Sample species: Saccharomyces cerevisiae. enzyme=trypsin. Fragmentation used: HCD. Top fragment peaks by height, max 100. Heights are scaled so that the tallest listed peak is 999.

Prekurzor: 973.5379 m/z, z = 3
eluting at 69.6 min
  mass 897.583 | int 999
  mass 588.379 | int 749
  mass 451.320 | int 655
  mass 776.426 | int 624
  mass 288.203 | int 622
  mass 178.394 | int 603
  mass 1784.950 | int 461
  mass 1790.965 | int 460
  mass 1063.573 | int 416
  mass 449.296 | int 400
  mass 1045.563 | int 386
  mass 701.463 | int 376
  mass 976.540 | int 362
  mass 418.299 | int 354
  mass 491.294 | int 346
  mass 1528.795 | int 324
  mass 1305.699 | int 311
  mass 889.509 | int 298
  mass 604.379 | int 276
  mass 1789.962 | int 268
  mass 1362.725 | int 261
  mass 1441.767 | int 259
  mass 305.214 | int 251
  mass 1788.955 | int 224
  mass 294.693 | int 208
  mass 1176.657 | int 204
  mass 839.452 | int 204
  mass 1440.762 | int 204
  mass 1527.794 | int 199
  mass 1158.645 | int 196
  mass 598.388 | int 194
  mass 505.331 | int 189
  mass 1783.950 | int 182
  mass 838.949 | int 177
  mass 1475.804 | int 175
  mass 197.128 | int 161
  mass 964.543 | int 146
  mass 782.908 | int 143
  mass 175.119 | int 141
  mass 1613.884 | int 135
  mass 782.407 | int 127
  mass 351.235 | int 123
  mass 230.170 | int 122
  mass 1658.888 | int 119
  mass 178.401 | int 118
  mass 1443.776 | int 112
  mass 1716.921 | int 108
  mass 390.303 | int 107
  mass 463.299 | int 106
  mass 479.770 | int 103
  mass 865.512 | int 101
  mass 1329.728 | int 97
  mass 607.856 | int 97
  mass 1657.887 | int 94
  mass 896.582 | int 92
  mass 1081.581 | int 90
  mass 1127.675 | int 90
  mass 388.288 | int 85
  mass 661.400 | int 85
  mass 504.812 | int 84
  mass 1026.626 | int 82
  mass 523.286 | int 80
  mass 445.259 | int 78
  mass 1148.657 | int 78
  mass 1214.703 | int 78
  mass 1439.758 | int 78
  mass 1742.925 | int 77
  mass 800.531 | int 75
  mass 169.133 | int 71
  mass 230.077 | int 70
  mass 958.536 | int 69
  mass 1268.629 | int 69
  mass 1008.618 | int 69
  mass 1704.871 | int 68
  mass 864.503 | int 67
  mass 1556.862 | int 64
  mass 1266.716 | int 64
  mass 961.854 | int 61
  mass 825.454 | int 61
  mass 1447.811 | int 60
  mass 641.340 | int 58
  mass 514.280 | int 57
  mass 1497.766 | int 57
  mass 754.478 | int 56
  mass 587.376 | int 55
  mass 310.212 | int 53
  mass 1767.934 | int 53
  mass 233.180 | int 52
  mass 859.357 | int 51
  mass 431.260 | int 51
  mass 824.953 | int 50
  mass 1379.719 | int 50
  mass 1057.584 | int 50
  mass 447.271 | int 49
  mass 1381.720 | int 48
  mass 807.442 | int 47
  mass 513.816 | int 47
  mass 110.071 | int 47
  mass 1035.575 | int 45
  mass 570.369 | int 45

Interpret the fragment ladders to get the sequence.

The precursor at m/z 973.5379, charge 3+, has a neutral mass of 2917.592 Da.

y ladder (C-terminus first), start = water + proton (19.018):
y1 451.320: +432.302 = K(+304.21)
y2 588.379: +137.059 = H
y3 701.463: +113.084 = L/I
y4 800.531: +99.068 = V
y5 897.583: +97.052 = P
y6 1026.626: +129.043 = E
y7 1127.675: +101.049 = T
y8 1214.703: +87.028 = S
y9 1329.728: +115.025 = D
y10 1443.776: +114.048 = N
y11 1556.862: +113.086 = L/I
y12 1613.884: +57.022 = G
y13 1742.925: +129.041 = E
What is left from the last y ion to MH+: 1175.67 = residues not identified by this step

Here is the b series, read from the N-terminus and starting from a proton (1.007):
b1 491.294: +490.287 = W with the terminal +304.21
b2 604.379: +113.085 = L/I
b3 661.400: +57.021 = G
b4 776.426: +115.026 = D
b5 889.509: +113.083 = L/I
b6 976.540: +87.031 = S
b7 1063.573: +87.033 = S
b8 1176.657: +113.084 = L/I
b9 1305.699: +129.042 = E
b10 1362.725: +57.026 = G
b11 1475.804: +113.079 = L/I
b13 1704.871: +229.067 = a gap that may be D + N (this step gives no order)

Matched peptide: [TMTpro]-WIGDLSSIEGLNDSTEPVLHK[TMTpro]. Calculated mass: 2917.568 Da. The steps do not tell L from I, so the letters chosen there are not shown by the ladders.

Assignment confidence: highly likely
Assigned peaks:
m/z 451.320: y1 +K[TMTpro]
m/z 588.379: y2 +H
m/z 294.693: y2++
m/z 701.463: y3 +L
m/z 351.235: y3++
m/z 800.531: y4 +V
m/z 897.583: y5 +P
m/z 449.296: y5++
m/z 1026.626: y6 +E
m/z 513.816: y6++
m/z 1127.675: y7 +T
m/z 1214.703: y8 +S
m/z 607.856: y8++
m/z 1329.728: y9 +D
m/z 1443.776: y10 +N
m/z 1556.862: y11 +L
m/z 1613.884: y12 +G
m/z 807.442: y12++
m/z 1742.925: y13 +E
m/z 491.294: b1 +[TMTpro]-W
m/z 604.379: b2 +I
m/z 661.400: b3 +G
m/z 776.426: b4 +D
m/z 889.509: b5 +L
m/z 976.540: b6 +S
m/z 1063.573: b7 +S
m/z 1176.657: b8 +I
m/z 1305.699: b9 +E
m/z 1362.725: b10 +G
m/z 1475.804: b11 +L
m/z 1704.871: b13 +ND
m/z 570.369: y2-H2O
m/z 1008.618: y6-H2O
m/z 504.812: y6-H2O++
m/z 958.536: b6-H2O
m/z 1045.563: b7-H2O
m/z 1158.645: b8-H2O
m/z 463.299: a1
m/z 1035.575: a7
m/z 1148.657: a8
m/z 1447.811: a11
m/z 169.133: int(PV-CO)
m/z 197.128: int(PV)
m/z 230.077: int(ND)
m/z 310.212: int(PVL)
m/z 447.271: int(PVLH)
m/z 110.071: immonium H
m/z 305.214: intact tag